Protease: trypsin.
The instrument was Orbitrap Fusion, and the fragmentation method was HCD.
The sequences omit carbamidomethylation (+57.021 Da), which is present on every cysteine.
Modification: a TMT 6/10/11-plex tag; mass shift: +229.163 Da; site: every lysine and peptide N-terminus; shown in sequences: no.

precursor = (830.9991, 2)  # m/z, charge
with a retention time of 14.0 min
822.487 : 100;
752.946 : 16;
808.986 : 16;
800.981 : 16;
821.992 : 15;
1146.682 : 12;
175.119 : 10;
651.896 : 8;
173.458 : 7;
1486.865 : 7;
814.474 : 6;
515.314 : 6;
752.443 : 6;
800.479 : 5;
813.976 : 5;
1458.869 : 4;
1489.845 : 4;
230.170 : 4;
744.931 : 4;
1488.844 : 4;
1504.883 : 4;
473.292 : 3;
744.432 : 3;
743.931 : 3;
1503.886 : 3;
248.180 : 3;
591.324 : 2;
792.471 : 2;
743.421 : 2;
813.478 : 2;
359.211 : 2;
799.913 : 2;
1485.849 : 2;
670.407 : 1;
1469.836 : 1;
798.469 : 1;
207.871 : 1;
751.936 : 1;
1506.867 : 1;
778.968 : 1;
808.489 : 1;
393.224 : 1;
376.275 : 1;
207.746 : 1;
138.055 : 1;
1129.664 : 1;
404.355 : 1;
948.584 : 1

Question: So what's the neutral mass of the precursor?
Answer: The value is 1659.984 Da, the product of (m/z − 1.00728) and 2.

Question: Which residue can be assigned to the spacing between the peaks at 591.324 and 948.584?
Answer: A difference of 357.260 is observed; it matches lysine (K) with a TMT 6/10/11-plex tag, residue mass 357.258.

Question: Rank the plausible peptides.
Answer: ERPTKPTAFR
Match probability: 99%
Competing matches: n/a

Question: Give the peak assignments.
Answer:
  175.119 y1+
  393.224 y3+
  591.324 y5+
  948.584 y6+
  1146.682 y8+
  651.896 y9++
  359.211 b1+
  515.314 b2+
  670.407 b8++
  1486.865 b9+
  1129.664 y8-NH3+
  1469.836 b9-NH3+
  821.992 prec-H2O++
  822.487 prec-NH3++
  230.170 whole tag